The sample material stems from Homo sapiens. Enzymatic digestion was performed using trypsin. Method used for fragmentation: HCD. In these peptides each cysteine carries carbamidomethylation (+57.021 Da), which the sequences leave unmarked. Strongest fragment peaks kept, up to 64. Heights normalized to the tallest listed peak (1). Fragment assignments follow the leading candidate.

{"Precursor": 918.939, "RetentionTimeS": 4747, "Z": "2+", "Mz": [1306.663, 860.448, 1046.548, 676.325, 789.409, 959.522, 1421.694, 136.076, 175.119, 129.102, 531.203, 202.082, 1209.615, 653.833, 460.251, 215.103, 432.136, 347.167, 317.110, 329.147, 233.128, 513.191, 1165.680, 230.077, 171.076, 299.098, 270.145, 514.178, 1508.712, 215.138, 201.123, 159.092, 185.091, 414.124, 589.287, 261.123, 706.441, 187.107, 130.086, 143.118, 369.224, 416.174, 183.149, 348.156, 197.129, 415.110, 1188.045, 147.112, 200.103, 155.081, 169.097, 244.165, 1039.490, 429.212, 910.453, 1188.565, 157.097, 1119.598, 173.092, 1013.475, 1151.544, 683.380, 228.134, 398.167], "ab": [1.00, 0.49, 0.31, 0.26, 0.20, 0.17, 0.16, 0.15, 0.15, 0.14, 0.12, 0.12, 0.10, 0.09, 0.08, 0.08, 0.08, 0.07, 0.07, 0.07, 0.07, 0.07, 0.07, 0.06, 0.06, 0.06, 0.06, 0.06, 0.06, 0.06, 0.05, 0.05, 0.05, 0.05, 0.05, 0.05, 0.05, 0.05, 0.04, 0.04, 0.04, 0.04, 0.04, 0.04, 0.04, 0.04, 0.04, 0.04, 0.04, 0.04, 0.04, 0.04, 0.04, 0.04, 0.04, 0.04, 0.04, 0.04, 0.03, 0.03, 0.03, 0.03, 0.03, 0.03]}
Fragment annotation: 175.12 y1 +R | 347.17 y3 +GD | 460.25 y4 +L | 589.29 y5 +E | 676.33 y6 +S | 789.41 y7 +L | 860.45 y8 +A | 959.52 y9 +V | 1046.55 y10 +S | 1209.62 y11 +Y | 1306.66 y12 +P | 653.83 y12²⁺ | 1421.69 y13 +D | 1508.71 y14 +S | 215.10 b2 +VN[Deamidated] | 329.15 b3 +N | 416.17 b4 +S | 531.20 b5 +D | 398.17 b4-H2O | 513.19 b5-H2O | 514.18 b5-NH3 | 187.11 a2 | 201.12 internal-LS | 202.08 internal-NS | 230.08 internal-N[Deamidated]N | 233.13 internal-PY-CO | 261.12 internal-PY | 299.10 internal-N[Deamidated]NS-H2O | 317.11 internal-N[Deamidated]NS | 348.16 internal-PYS | 432.14 internal-N[Deamidated]NSD | 136.08 imm Y
Best match: VN[Deamidated]NSDPYSVALSELGDR, 0.90
Modifications: deamidation on N2 | Matched intensity: 75% | Bond coverage: 14 of 16 | From protein: NADPH oxidase 2 (CYBB, P04839) | Protein's organism: Homo sapiens | Precursor neutral mass: 1835.863 Da | Order not fixed by the main ion series: V1-N2, G15-D16